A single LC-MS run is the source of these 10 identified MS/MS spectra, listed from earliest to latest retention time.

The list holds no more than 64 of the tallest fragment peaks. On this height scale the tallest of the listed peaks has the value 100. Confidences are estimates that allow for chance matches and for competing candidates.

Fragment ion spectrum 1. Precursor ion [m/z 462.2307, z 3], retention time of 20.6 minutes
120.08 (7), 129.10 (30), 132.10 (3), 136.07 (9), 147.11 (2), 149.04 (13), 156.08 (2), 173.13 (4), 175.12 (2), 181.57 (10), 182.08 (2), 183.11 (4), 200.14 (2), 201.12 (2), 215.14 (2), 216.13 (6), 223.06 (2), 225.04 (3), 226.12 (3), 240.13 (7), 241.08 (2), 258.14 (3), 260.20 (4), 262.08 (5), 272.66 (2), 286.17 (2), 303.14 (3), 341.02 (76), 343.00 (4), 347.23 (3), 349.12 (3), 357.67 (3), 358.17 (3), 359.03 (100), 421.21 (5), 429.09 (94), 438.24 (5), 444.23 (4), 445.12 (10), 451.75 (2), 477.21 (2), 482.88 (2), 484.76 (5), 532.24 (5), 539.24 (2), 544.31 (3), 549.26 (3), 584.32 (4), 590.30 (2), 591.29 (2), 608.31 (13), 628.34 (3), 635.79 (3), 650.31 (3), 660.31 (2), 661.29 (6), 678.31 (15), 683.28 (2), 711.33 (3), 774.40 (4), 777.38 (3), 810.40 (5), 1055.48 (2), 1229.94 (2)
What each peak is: [(132.10, "y(1) +L"), (260.20, "y(2) +K"), (347.23, "y(3) +S"), (608.31, "y(5) +M[Oxidation]N"), (258.14, "b(2) +KE"), (421.21, "b(3) +Y"), (549.26, "b(4) +Q"), (678.31, "b(5) +E"), (777.38, "b(6) +V"), (544.31, "y(5)-CH4SO"), (590.30, "y(5)-H2O"), (240.13, "b(2)-H2O"), (532.24, "b(4)-NH3"), (660.31, "b(5)-H2O"), (661.29, "b(5)-NH3"), (650.31, "a(5)"), (136.07, "immonium Y")]
Peptide: KEYQEVM[Oxidation]NSKL
Probability correct: 99%
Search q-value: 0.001
Stretches of unproven order: K1-E2, M7-N8

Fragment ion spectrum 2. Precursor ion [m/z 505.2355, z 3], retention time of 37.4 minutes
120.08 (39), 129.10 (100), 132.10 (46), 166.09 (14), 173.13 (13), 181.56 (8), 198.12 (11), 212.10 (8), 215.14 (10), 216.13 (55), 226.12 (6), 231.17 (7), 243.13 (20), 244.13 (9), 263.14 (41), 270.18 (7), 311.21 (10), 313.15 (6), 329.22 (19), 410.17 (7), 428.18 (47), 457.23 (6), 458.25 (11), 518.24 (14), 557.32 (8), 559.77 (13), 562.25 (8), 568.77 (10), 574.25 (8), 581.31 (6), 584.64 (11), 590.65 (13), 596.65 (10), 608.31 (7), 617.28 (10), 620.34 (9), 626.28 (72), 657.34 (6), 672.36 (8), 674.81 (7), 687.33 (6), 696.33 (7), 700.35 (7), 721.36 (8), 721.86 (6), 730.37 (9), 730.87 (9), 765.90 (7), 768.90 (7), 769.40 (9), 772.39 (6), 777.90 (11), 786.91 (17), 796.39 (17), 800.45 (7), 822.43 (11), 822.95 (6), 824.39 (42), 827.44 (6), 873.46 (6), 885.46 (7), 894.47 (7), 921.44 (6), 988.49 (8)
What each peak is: [(166.09, "y(1) +F"), (263.14, "y(2) +P"), (574.25, "b(6)"), (687.33, "b(7) +L"), (824.39, "b(8) +H"), (921.44, "b(9) +P"), (518.24, "b(10)²⁺ +N"), (568.77, "b(11)²⁺ +T"), (626.28, "b(12)²⁺ +D"), (674.81, "b(13)²⁺ +P"), (559.77, "b(11)-H2O²⁺"), (617.28, "b(12)-H2O²⁺"), (796.39, "a(8)"), (313.15, "internal PNT"), (428.18, "internal PNTD"), (120.08, "immonium F")]
Peptide: GASDKDLHPNTDPF
Probability correct: 99%
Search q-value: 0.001
Protein: Cadherin-13 (CDH13, P55290)
Species: Homo sapiens
Stretches of unproven order: G1-D6

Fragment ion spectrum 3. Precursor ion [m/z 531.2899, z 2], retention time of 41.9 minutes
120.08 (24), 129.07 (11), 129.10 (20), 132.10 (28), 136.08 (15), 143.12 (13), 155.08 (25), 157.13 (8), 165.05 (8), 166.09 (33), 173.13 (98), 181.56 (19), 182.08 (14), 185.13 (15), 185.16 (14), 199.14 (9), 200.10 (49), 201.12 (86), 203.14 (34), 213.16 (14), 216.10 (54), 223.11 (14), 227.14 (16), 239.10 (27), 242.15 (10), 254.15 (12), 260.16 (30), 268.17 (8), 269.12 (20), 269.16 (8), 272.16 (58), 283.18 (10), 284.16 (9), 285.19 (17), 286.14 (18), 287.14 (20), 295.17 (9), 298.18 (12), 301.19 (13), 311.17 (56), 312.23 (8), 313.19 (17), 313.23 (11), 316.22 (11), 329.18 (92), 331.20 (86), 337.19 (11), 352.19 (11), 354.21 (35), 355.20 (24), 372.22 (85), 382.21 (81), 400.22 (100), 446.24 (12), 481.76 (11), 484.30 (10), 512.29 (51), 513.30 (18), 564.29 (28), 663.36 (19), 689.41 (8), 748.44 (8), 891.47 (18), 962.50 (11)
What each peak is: [(132.10, "y(1) +L"), (269.16, "y(2) +H"), (564.29, "y(5) +HSA"), (663.36, "y(6) +V"), (891.47, "y(8) +DL"), (446.24, "y(8)²⁺"), (962.50, "y(9) +A"), (481.76, "y(9)²⁺"), (286.14, "b(3) +VAD"), (143.12, "a(2)")]
Peptide: VADLVHSAHL
Probability correct: 90%
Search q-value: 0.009
Protein: Myeloid-associated differentiation marker (MYADM, Q96S97)
Species: Homo sapiens
Stretches of unproven order: H6-A8

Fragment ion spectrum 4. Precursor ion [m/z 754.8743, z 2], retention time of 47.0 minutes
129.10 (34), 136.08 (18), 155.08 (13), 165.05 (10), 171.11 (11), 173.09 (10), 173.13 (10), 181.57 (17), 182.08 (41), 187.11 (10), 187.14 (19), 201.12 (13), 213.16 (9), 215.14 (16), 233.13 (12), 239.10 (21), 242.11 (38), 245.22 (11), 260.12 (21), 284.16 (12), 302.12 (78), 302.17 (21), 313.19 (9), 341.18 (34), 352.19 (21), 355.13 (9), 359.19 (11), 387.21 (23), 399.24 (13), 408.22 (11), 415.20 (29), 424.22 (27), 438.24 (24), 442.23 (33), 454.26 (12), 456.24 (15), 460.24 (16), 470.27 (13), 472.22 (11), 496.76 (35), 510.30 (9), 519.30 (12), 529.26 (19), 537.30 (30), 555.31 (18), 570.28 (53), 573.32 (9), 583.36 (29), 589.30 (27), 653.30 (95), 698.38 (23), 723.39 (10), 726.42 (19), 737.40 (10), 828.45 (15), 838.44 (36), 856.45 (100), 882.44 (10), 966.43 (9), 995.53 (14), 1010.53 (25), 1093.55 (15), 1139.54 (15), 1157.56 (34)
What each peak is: [(182.08, "y(1) +Y"), (239.10, "y(2) +G"), (352.19, "y(3) +I"), (653.30, "y(6) +PGM[Oxidation]"), (399.24, "b(5)"), (470.27, "b(6) +A"), (583.36, "b(7) +L"), (698.38, "b(8) +D"), (856.45, "b(10) +GT"), (1010.53, "b(12) +PG"), (1157.56, "b(13) +M[Oxidation]"), (589.30, "y(6)-CH4SO"), (341.18, "b(8)-NH3²⁺"), (737.40, "b(9)-H2O"), (838.44, "b(10)-H2O"), (496.76, "b(12)-H2O²⁺"), (1139.54, "b(13)-H2O"), (570.28, "b(13)-H2O²⁺"), (155.08, "internal PG"), (171.11, "internal IG"), (302.12, "internal PGM[Oxidation]"), (415.20, "internal PGM[Oxidation]I"), (472.22, "internal PGM[Oxidation]IG"), (136.08, "immonium Y")]
Peptide: AGAKAALDGTPGM[Oxidation]IGY
Probability correct: 98%
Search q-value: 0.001
Protein: Dihydropteridine reductase (QDPR, P09417)
Species: Homo sapiens
Stretches of unproven order: A1-A5, G9-T10, P11-G12

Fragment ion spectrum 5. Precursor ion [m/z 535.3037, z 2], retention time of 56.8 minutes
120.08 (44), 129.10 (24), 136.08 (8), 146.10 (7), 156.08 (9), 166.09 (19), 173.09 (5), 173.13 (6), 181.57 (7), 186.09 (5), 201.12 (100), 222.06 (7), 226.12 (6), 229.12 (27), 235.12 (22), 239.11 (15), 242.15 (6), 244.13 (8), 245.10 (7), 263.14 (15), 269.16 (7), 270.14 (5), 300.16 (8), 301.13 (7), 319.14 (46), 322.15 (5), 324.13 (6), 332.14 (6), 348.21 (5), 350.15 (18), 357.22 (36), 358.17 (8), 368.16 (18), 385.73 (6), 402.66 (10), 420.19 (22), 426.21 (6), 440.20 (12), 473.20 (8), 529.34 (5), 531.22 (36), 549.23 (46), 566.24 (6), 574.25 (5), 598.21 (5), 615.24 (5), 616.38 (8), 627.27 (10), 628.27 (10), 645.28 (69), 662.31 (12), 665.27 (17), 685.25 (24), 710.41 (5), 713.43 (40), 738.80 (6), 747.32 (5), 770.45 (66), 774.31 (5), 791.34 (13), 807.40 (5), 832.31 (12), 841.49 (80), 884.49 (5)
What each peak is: [(529.34, "y(5)"), (616.38, "y(6) +S"), (713.43, "y(7) +P"), (357.22, "y(7)²⁺"), (770.45, "y(8) +G"), (385.73, "y(8)²⁺"), (841.49, "y(9) +A"), (229.12, "b(2) +DI"), (300.16, "b(3) +A"), (242.15, "y(3)-H2O"), (201.12, "a(2)"), (226.12, "internal AGP")]
Peptide: DIAGPSIRGAL
Probability correct: 99%
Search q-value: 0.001
Protein: Non-selective voltage-gated ion channel VDAC1 (VDAC1, P21796)
Species: Homo sapiens
Stretches of unproven order: D1-I2, I7-L11

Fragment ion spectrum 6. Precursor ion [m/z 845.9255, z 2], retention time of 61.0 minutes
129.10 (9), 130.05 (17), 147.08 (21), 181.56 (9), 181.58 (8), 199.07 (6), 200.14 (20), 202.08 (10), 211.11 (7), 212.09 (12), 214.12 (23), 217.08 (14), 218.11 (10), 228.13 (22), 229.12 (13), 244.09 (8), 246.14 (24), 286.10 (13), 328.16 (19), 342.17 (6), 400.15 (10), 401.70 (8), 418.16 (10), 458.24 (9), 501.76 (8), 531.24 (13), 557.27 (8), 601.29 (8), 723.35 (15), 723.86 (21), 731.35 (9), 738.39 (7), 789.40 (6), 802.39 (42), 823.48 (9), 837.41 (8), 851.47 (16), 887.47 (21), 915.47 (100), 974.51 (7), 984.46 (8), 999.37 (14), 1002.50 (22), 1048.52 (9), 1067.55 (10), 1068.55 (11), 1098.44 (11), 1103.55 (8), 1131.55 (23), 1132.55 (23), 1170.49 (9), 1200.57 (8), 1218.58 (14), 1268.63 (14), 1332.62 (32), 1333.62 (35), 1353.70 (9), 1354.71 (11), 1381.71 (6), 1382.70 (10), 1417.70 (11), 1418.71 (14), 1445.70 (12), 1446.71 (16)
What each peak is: [(246.14, "y(2) +NL"), (244.09, "b(2) +DQ"), (731.35, "b(6)"), (802.39, "b(7) +A"), (401.70, "b(7)²⁺"), (915.47, "b(8) +I"), (458.24, "b(8)²⁺"), (1002.50, "b(9) +S"), (501.76, "b(9)²⁺"), (1131.55, "b(10) +E"), (1218.58, "b(11) +S"), (1332.62, "b(12) +N"), (1445.70, "b(13) +I"), (723.35, "b(13)²⁺"), (228.13, "y(2)-H2O"), (229.12, "y(2)-NH3"), (738.39, "b(7)-CH4SO"), (851.47, "b(8)-CH4SO"), (1067.55, "b(10)-CH4SO"), (557.27, "b(10)-H2O²⁺"), (1200.57, "b(11)-H2O"), (1268.63, "b(12)-CH4SO"), (1381.71, "b(13)-CH4SO"), (887.47, "a(8)"), (1103.55, "a(10)"), (1417.70, "a(13)"), (837.41, "p-NH3²⁺"), (342.17, "internal NIN"), (418.16, "internal SESN"), (723.86, "b(13)²⁺ M+1"), (1068.55, "b(10)-CH4SO M+1"), (1132.55, "b(10) M+1"), (1333.62, "b(12) M+1"), (1382.70, "b(13)-CH4SO M+1"), (1418.71, "a(13) M+1"), (1446.71, "b(13) M+1")]
Peptide: DQIRM[Oxidation]AAISESNINL
Probability correct: 99%
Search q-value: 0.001
Protein: Transketolase (TKT, P29401)
Species: Homo sapiens
Stretches of unproven order: D1-Q2, I3-A6, N14-L15

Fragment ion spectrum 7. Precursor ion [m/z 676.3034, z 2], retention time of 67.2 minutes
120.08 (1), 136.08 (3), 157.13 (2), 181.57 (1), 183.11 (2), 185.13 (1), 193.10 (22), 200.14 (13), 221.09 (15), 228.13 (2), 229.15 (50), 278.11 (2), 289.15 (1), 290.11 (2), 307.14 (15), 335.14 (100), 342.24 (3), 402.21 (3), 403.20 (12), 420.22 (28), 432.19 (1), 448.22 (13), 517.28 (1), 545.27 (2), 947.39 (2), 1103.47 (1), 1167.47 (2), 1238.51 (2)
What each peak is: [(947.39, "y(8)"), (1167.47, "y(10) +GY"), (1238.51, "y(11) +A"), (185.13, "b(2) +IA"), (1103.47, "y(10)-CH4SO"), (157.13, "a(2)"), (120.08, "immonium F"), (136.08, "immonium Y")]
Peptide: IAGYDDM[Oxidation]GPHIF
Probability correct: 90%
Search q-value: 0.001
Protein: Proteasome subunit alpha type-1 (PSMA1, P25786)
Species: Homo sapiens
Stretches of unproven order: G3-Y4, D5-F12

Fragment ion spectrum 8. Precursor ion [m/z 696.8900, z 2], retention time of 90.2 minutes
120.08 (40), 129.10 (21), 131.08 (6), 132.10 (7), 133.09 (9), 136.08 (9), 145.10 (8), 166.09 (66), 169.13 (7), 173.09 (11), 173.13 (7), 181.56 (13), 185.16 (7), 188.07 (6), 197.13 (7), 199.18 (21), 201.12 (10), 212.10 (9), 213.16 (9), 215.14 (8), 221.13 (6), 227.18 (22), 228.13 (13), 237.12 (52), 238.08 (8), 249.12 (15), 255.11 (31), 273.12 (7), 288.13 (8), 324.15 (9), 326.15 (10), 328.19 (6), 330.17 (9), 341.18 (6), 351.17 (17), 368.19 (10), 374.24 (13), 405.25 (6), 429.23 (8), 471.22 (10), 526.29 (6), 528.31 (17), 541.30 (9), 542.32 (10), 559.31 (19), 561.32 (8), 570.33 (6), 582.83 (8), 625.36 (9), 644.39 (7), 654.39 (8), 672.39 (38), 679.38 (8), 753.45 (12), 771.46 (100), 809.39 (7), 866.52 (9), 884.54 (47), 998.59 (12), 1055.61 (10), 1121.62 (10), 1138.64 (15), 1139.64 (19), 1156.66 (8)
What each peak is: [(166.09, "y(1) +F"), (237.12, "y(2) +A"), (559.31, "b(5)"), (672.39, "b(6) +I"), (771.46, "b(7) +V"), (884.54, "b(8) +L"), (998.59, "b(9) +N"), (1055.61, "b(10) +G"), (528.31, "b(10)²⁺"), (1156.66, "b(11) +T"), (654.39, "b(6)-H2O"), (328.19, "b(6)-NH3²⁺"), (753.45, "b(7)-H2O"), (1138.64, "b(11)-H2O"), (145.10, "internal TA-CO"), (173.09, "internal TA"), (185.16, "internal IV-CO"), (197.13, "internal TI-H2O"), (213.16, "internal IV"), (215.14, "internal TI"), (228.13, "internal LN"), (255.11, "internal NGT-H2O"), (273.12, "internal NGT"), (330.17, "internal ITD"), (429.23, "internal TDIV"), (120.08, "immonium F"), (1139.64, "b(11)-H2O M+1")]
Peptide: KTITDIVLNGTAF
Probability correct: 99%
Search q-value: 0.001
Protein: 2,4-dienoyl-CoA reductase [(3E)-enoyl-CoA-producing], mitochondrial (DECR1, Q16698)
Species: Homo sapiens
Stretches of unproven order: K1-D5

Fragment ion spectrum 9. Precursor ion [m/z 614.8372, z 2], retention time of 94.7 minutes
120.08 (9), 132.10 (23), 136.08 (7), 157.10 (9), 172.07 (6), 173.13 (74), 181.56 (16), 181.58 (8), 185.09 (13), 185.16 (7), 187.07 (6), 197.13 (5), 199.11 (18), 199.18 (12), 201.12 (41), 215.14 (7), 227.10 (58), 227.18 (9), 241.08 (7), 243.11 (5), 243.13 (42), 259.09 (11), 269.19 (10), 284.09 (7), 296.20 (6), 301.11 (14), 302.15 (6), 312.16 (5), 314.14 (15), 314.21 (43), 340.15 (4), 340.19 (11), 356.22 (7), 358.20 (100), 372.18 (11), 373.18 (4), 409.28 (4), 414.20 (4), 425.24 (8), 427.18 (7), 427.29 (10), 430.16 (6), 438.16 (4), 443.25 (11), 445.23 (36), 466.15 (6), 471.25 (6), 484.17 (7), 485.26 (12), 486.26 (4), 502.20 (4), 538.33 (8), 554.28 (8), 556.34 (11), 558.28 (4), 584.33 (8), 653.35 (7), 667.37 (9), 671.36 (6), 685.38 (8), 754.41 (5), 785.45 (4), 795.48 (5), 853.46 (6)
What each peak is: [(132.10, "y(1) +L"), (358.20, "y(3) +PE"), (445.23, "y(4) +S"), (201.12, "b(2) +SI"), (314.21, "b(3) +L"), (427.29, "b(4) +L"), (556.34, "b(5) +E"), (685.38, "b(6) +E"), (243.13, "y(2)-H2O"), (340.19, "y(3)-H2O"), (296.20, "b(3)-H2O"), (409.28, "b(4)-H2O"), (538.33, "b(5)-H2O"), (667.37, "b(6)-H2O"), (853.46, "b(8)-H2O"), (173.13, "a(2)"), (157.10, "internal SP-CO"), (185.09, "internal SP"), (199.11, "internal PE-CO"), (199.18, "internal IL-CO"), (227.10, "internal PE"), (227.18, "internal IL"), (241.08, "internal EE-H2O"), (259.09, "internal EE"), (314.14, "internal SPE"), (356.22, "internal LLE"), (372.18, "internal LEE"), (471.25, "internal LEEV"), (485.26, "internal LLEE")]
Peptide: SILLEEVSPEL
Probability correct: 99%
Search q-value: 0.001
Protein: Prosaposin (PSAP, P07602)
Species: Homo sapiens
Stretches of unproven order: S1-I2, P9-E10

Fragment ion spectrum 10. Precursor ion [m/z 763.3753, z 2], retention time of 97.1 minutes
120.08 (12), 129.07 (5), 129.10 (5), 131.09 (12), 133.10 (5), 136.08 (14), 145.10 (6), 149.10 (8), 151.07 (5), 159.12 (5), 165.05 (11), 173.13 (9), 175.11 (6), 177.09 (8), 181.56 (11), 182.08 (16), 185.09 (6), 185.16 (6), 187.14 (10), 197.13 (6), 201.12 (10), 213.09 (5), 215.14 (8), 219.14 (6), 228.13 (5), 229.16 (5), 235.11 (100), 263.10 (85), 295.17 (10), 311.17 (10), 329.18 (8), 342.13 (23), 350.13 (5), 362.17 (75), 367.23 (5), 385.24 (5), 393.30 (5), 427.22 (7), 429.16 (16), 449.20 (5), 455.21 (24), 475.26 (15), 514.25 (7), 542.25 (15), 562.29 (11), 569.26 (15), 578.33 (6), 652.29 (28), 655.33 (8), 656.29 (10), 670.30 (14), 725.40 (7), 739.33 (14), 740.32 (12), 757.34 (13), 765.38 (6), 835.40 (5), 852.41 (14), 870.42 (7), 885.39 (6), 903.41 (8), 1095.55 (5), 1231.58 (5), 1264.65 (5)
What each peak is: [(182.08, "y(1) +Y"), (295.17, "y(2) +I"), (263.10, "b(2) +DF"), (362.17, "b(3) +V"), (475.26, "b(4) +L"), (562.29, "b(5) +S"), (903.41, "b(8) +PDE"), (1231.58, "b(11) +INT"), (885.39, "b(8)-H2O"), (235.11, "a(2)"), (173.13, "internal LS-CO"), (185.09, "internal SP"), (187.14, "internal TI-CO"), (197.13, "internal TI-H2O"), (201.12, "internal LS"), (213.09, "internal PD"), (215.14, "internal TI"), (228.13, "internal IN"), (311.17, "internal INT-H2O"), (329.18, "internal INT"), (342.13, "internal PDE"), (429.16, "internal SPDE"), (455.21, "internal PDEI"), (569.26, "internal PDEIN"), (670.30, "internal PDEINT"), (120.08, "immonium F"), (136.08, "immonium Y")]
Peptide: DFVLSPDEINTIY
Probability correct: 99%
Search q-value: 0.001
Protein: C-reactive protein (CRP, P02741)
Species: Homo sapiens
Stretches of unproven order: D1-F2, P6-E8, I9-T11

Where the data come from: The sample is from Homo sapiens. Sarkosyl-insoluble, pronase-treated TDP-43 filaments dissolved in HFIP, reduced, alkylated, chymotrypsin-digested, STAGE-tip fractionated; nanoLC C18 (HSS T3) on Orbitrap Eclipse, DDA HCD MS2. Proteins were digested with chymotrypsin. Instrument: Orbitrap Eclipse, HCD.